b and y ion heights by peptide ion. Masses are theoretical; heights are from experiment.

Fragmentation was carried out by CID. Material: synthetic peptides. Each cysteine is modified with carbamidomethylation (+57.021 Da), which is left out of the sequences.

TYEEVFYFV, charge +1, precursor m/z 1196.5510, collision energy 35
1079.472 (100) <b8>
932.440 (87) <y7>
932.404 (87) <b7>
803.397 (6) <y6>
769.340 (25) <b6>
674.355 (4) <y5>
622.272 (15) <b5>
575.286 (3) <y4>
523.203 (4) <b4>
428.218 (1) <y3>
394.161 (2) <b3>

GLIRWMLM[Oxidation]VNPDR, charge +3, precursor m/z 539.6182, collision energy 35
1230.649 (1) <b10>
1116.606 (2) <b9>
1017.537 (10) <b8>
870.502 (15) <b7>
860.429 (3) <y7>
780.413 (2) <y12++>
757.418 (16) <b6>
747.345 (17) <y6>
723.871 (43) <y11++>
667.329 (12) <y10++>
664.354 (2) <b11++>
626.377 (3) <b5>
615.828 (100) <b10++>
600.310 (32) <y5>
589.278 (3) <y9++>
558.806 (40) <b9++>
509.272 (62) <b8++>
501.242 (43) <y4>
496.239 (6) <y8++>
440.298 (5) <b4>
435.755 (16) <b7++>
430.718 (16) <y7++>
387.199 (89) <y3>
379.213 (5) <b6++>
374.176 (16) <y6++>
300.659 (4) <y5++>
290.146 (1) <y2>
284.197 (2) <b3>
251.124 (2) <y4++>
194.103 (1) <y3++>
175.119 (3) <y1>
171.113 (2) <b2>

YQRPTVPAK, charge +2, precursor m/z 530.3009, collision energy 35
913.489 (34) <b8>
896.531 (1) <y8>
842.452 (1) <b7>
768.473 (8) <y7>
745.399 (100) <b6>
646.331 (4) <b5>
612.372 (9) <y6>
545.283 (1) <b4>
515.319 (1) <y5>
457.248 (3) <b8++>
448.230 (13) <b3>
421.730 (8) <b7++>
414.271 (3) <y4>
384.740 (1) <y7++>
373.203 (2) <b6++>
323.669 (1) <b5++>
315.203 (55) <y3>
292.129 (2) <b2>
273.145 (1) <b4++>
258.163 (1) <y5++>
218.150 (5) <y2>